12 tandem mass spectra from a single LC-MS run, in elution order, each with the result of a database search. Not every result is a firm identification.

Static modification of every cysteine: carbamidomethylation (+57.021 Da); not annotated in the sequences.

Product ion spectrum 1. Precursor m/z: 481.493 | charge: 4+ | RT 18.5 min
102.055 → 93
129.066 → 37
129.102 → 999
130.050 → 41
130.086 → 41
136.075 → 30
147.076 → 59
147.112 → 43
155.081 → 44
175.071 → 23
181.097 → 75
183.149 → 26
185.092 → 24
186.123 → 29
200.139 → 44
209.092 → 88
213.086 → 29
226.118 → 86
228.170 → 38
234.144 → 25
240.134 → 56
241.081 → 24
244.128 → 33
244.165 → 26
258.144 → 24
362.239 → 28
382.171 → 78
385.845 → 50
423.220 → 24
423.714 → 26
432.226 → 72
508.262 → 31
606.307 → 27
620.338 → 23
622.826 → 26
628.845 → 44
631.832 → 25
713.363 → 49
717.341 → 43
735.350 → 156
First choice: QPSSPYEDKDKDKKEK as its M+1 isotope
Est. probability: 90%
Next best: none found
Molecular formula: C82H132N22O31
Protein: Serine/arginine repetitive matrix protein 2 (SRRM2, Q9UQ35)
Organism: Homo sapiens
Order not fixed by the main ion series: Q1-P2, E7-E15
Fragment ions: immonium E 102.055, y1-18 129.102, y1-17 130.086, immonium Y 136.075, y1 147.112, b2-17 209.092, b2 226.118, y2-18 258.144, b4-18 382.171, y12^3 508.262, y10-18^2 622.826, y10^2 631.832, y11^2 713.363

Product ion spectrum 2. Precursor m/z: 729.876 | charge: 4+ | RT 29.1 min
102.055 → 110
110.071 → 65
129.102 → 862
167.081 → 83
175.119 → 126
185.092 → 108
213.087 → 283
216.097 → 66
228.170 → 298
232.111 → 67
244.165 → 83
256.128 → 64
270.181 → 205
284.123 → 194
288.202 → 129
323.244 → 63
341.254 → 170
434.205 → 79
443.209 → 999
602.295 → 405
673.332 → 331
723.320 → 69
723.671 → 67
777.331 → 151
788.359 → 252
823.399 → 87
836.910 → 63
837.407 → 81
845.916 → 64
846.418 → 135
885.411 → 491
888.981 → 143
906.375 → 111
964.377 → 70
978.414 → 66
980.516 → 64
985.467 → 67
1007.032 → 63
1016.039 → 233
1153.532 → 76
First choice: VKLPPKSQPPEKTEESPSAPDAPTCPK as its M+1 isotope
Est. probability: 90%
Next best: none found
Molecular formula: C127H207N33O43S
Protein: Procollagen C-endopeptidase enhancer 1 (PCOLCE, Q15113)
Organism: Homo sapiens
Order not fixed by the main ion series: V1-K2, P4-S18, P23-C25, P26-K27
Fragment ions: immonium E 102.055, y1-18 129.102, internal SP-18 167.081, internal SP 185.092, internal PD 213.087, internal SQ 216.097, b2 228.170, y2 244.165, internal PSA 256.128, internal APD 284.123, b3-18 323.244, b3 341.254, y8-18^2 434.205, y8^2 443.209, y5 602.295, y6 673.332, y7 788.359, y8 885.411, b18^2 980.516, b19-18^2 1007.032, b19^2 1016.039

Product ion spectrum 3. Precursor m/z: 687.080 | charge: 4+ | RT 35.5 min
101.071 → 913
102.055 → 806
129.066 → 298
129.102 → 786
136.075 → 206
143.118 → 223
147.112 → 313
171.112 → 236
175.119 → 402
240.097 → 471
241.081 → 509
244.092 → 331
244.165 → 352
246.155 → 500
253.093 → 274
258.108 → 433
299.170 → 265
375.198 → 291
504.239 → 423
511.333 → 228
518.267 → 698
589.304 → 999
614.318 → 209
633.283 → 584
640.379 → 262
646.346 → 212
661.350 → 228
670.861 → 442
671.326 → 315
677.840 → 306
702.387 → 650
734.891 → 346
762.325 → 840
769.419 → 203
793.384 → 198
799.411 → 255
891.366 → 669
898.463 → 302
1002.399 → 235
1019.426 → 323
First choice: IRQLEEEKNSLQEQQEEEEEAR as its M+1 isotope
Est. probability: 90%
Next best: none found
Molecular formula: C111H182N34O47
Protein: Myosin-10 (MYH10, P35580)
Organism: Homo sapiens
Order not fixed by the main ion series: I1-L4, K8-S10
Fragment ions: immonium Q 101.071, immonium E 102.055, y1 175.119, y2 246.155, y3 375.198, y4 504.239, b4 511.333, b10^2 614.318, y5 633.283, b5 640.379, b11^2 670.861, b12^2 734.891, y6 762.325, b6 769.419, b13^2 799.411, y7 891.366, b7 898.463, y8-17 1002.399, y8 1019.426

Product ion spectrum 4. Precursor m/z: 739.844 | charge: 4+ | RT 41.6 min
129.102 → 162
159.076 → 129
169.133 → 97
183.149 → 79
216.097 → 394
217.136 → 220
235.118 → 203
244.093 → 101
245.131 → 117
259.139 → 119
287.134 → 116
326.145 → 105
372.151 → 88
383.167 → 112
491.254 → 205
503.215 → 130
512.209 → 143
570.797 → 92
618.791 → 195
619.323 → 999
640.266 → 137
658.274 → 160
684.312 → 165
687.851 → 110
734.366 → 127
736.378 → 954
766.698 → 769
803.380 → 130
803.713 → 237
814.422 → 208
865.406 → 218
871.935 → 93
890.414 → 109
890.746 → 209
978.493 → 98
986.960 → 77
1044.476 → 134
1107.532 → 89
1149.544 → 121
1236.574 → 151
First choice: TGGAGGEQPLDDDDGVPHPPRPGSGAAASGGR as its M+1 isotope
Est. probability: 90%
Next best: none found
Molecular formula: C120H187N41O47
Protein: Growth arrest-specific protein 1 (GAS1, P54826)
Organism: Homo sapiens
Order not fixed by the main ion series: T1-G2, G5-Q8, P9-L10, G15-V16, P20-R32
Fragment ions: b2 159.076, b3 216.097, internal PH 235.118, internal GGE 244.093, a4 259.139, b4 287.134, b5-18 326.145, internal GGEQ 372.151, b6-18 383.167, y16^3 491.254, b7-18 512.209, y13^2 570.797, y14^2 619.323, b8-18 640.266, b8 658.274, y15^2 687.851, y16^2 736.378, y24^3 766.698, y18^2 814.422, y19^2 871.935, y28^3 890.414, y28^3+i 890.746, y21^2 986.960, y22^2 1044.476, y24^2 1149.544

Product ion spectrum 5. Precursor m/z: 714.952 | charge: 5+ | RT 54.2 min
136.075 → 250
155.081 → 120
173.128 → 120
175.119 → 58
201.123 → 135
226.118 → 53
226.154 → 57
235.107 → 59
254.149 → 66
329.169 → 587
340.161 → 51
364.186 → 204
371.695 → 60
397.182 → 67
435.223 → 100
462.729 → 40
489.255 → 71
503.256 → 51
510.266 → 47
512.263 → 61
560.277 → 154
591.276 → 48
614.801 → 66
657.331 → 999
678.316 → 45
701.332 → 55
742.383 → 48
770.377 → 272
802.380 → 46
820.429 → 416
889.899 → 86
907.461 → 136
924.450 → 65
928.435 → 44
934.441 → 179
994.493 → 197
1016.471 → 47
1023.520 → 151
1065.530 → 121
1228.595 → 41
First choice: GERGEAGIPGVPGAKGEDGKDGSPGEPGANGLPGAAGER
Est. probability: 60%
Next best: none found
Fragment ions: internal PG 155.081, y1 175.119, internal PGA 226.118, internal PGV 254.149, y7^2 329.169, internal PGAN 340.161, internal PGANG 397.182, b10^2 462.729, y5 503.256, internal PGANGL 510.266, b11^2 512.263, y6 560.277, y7 657.331, a8 742.383, b8 770.377, b26^3 802.380, b10 924.450, b31^3 934.441, b11 1023.520

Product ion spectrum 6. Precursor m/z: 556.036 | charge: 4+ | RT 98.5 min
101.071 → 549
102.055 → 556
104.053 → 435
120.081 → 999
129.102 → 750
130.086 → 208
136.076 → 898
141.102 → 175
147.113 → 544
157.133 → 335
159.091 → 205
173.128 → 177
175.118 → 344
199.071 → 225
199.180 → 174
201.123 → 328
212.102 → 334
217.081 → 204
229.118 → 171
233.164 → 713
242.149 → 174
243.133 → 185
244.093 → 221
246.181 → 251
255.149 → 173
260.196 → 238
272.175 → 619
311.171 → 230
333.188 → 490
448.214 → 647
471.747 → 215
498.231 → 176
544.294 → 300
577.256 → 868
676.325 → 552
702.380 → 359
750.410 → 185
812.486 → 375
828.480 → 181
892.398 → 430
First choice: KKLETDLMQLQSEVEDASR as its M+1 isotope
Est. probability: 90%
Next best: none found
Molecular formula: C92H158N26O35S
Protein: Myosin-3 (MYH3, P11055)
Organism: Homo sapiens
Order not fixed by the main ion series: L3-L7, M8-Q9, L10-Q11, S12-E13, A17-S18
Fragment ions: immonium Q 101.071, immonium E 102.055, immonium M 104.053, b2^2 129.102, y1 175.118, y3 333.188, y4 448.214, b8-17^2 471.747, b9^2 544.294, y5 577.256, y6 676.325, b7 828.480, y8 892.398

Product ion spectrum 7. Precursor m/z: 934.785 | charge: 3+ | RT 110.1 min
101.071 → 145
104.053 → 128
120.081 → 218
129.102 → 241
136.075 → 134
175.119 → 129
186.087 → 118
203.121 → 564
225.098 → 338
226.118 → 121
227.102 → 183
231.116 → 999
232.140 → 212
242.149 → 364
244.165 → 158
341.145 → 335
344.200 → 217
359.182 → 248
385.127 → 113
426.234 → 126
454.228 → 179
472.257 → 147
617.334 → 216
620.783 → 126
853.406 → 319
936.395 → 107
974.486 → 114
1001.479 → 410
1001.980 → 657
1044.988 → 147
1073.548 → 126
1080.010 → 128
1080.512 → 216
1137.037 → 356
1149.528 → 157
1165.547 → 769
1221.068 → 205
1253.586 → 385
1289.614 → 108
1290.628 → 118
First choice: MVIQGPSSPQGEAMVTDVLEDQKEGR as its M+1 isotope
Est. probability: 90%
Next best: none found
Molecular formula: C116H193N33O43S2
Protein: TP53-binding protein 1 (TP53BP1, Q12888)
Organism: Homo sapiens
Order not fixed by the main ion series: M1-V2, P6-S7, P9-D17, L19-D21, Q22-E24
Fragment ions: immonium Q 101.071, immonium M 104.053, y1 175.119, internal QG 186.087, a2 203.121, internal PQ 226.118, b2 231.116, y2 232.140, internal IQ 242.149, b3 344.200, b4 472.257, y5 617.334, y8 974.486, y18^2 1001.479, y18^2+i 1001.980, y19^2 1044.988, y9 1073.548, y21^2 1137.037, y22^2 1165.547

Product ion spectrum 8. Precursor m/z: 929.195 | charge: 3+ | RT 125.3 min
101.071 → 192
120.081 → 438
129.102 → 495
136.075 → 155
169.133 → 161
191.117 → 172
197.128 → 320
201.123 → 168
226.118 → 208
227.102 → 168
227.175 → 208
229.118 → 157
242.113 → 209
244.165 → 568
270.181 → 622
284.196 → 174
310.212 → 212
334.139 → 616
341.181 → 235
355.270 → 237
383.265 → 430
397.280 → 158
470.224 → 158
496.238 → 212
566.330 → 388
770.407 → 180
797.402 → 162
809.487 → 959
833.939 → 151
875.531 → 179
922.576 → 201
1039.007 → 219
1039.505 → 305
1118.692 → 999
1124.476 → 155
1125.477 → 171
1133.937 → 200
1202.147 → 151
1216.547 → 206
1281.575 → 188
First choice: VGILLDEASGVNKNQQPVLPAGLQVPK as its M+1 isotope
Est. probability: 55%
Next best: none found
Fragment ions: immonium Q 101.071, a2 129.102, internal PAG 226.118, y2 244.165, b3 270.181, internal GIL 284.196, internal PVL 310.212, a4 355.270, b4 383.265, internal GILL 397.280, internal PAGLQV 566.330, y8 809.487, b16^2 833.939, y9 922.576, y11 1118.692

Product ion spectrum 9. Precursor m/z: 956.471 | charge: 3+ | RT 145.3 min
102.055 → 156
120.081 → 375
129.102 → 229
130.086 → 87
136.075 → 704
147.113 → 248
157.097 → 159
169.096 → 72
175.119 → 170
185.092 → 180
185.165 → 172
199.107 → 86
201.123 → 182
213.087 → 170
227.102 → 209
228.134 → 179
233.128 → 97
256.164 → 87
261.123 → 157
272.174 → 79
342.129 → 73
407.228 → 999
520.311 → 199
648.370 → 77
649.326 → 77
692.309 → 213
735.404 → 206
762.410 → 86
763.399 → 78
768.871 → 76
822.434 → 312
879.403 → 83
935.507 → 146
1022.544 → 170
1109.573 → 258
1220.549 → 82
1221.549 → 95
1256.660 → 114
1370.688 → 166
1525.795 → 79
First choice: DLPHSVIDNDNYLNFSSLSSGALPYK as its M+1 isotope
Est. probability: 90%
Next best: none found
Molecular formula: C128H192N32O43
Protein: Pleckstrin homology-like domain family B member 2 (PHLDB2, Q86SQ0)
Organism: Homo sapiens
Order not fixed by the main ion series: D1-V6, D8-N11, G21-A22, P24-Y25
Fragment ions: immonium F 120.081, y1-18 129.102, y1-17 130.086, immonium Y 136.075, y1 147.113, a2 201.123, internal LN 228.134, internal PY-28 233.128, internal PY 261.123, y3 407.228, y4 520.311, y6 648.370, b6 649.326, b12^2 692.309, y7 735.404, b7 762.410, y8 822.434, b15^2 879.403, y9 935.507, y10 1022.544, y11 1109.573, b11 1220.549, b11+i 1221.549, y12 1256.660, y13 1370.688

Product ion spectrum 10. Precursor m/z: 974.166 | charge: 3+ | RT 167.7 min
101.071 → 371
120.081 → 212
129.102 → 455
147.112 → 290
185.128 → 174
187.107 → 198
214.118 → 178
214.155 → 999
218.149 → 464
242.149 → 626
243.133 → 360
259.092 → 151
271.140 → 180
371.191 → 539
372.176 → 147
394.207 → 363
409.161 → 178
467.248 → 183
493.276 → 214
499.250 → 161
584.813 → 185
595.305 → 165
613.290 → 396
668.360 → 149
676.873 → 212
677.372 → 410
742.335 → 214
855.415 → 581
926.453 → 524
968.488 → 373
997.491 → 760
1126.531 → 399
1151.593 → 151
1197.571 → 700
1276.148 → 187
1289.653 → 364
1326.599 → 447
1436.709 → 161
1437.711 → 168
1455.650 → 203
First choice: QIELEKADIQLALEEAEAALEHEEAK
Est. probability: 99%
Next best: none found
Molecular formula: C126H206N32O47
Protein: Myosin-3 (MYH3, P11055)
Organism: Homo sapiens
Order not fixed by the main ion series: Q1-I2, L4-Q10, L11-A12, H22-E24
Fragment ions: a1 101.071, y1-18 129.102, y1 147.112, internal LA 185.128, a2 214.155, y2 218.149, b2 242.149, internal IE 243.133, internal EE 259.092, b3 371.191, internal ELE 372.176, b4-17 467.248, y9^2 499.250, b10^2 584.813, b5-18 595.305, y5 613.290, b12-17^2 668.360, b12^2 676.873, y6 742.335, y7 855.415, y8 926.453, parent-17^3 968.488, y9 997.491, y10 1126.531, b10-17 1151.593, y11 1197.571, y13 1455.650

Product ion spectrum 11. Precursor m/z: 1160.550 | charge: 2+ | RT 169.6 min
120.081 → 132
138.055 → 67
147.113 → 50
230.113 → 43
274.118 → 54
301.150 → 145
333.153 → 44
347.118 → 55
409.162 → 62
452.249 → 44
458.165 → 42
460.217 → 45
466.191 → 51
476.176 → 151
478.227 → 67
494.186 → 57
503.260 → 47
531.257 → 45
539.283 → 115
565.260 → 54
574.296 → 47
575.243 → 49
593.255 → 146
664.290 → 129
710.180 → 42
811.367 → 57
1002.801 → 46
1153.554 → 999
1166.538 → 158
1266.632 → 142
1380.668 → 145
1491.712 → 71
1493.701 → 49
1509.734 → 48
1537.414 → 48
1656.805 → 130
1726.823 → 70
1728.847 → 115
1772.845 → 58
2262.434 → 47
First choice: DSGSFVAFQNIPGSELMSSFAK as its M+1 isotope
Est. probability: 90%
Next best: none found
Molecular formula: C103H155N25O34S
Protein: Lamina-associated polypeptide 2, isoform alpha (TMPO, P42166)
Organism: Homo sapiens
Order not fixed by the main ion series: D1-S4, P12-M17, S19-A21
Fragment ions: immonium F 120.081, y1 147.113, b4 347.118, y4 452.249, a5 466.191, b5-18 476.176, b5 494.186, internal FQNI 503.260, y5 539.283, a6 565.260, b6-18 575.243, b6 593.255, b7 664.290, b8 811.367, y11 1153.554, b11 1166.538, y12 1266.632, y13 1380.668, y14-17 1491.712, y16 1726.823

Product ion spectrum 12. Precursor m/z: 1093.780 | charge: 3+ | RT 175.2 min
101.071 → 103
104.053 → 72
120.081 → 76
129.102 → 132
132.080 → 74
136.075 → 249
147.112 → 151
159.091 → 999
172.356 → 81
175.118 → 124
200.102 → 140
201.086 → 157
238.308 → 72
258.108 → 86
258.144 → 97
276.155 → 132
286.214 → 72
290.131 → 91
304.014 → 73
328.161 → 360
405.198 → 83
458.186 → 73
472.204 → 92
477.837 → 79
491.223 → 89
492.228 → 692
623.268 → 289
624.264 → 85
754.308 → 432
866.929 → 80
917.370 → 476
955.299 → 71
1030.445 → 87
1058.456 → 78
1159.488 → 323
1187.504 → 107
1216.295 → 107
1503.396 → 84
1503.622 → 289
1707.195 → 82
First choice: AQQYYFDAAEAEAWMSEQELYMMSEEK as its M+1 isotope
Est. probability: 90%
Next best: none found
Molecular formula: C144H204N32O50S3
Protein: Spectrin beta chain, non-erythrocytic 1 (SPTBN1, Q01082)
Organism: Homo sapiens
Order not fixed by the main ion series: A1-Q2, Y5-A9, A11-M15, S16-Q18
Fragment ions: immonium Q 101.071, immonium M 104.053, immonium F 120.081, y1-18 129.102, immonium Y 136.075, y1 147.112, immonium W 159.091, b2 200.102, internal AE 201.086, internal EQ 258.108, y2-18 258.144, y2 276.155, b3 328.161, y3 405.198, b4 491.223, y4 492.228, y5 623.268, y6 754.308, y7 917.370, y8 1030.445, b9 1058.456, y9 1159.488, b10 1187.504, y12 1503.622

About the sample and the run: The sample was prepared from Homo sapiens. The sample: method: strong cation exchange fractionation; extract: strong cation exchange peptide fraction; fraction: SCX fraction 5. Peptides were produced with trypsin as the protease. Fragmentation was carried out by HCD.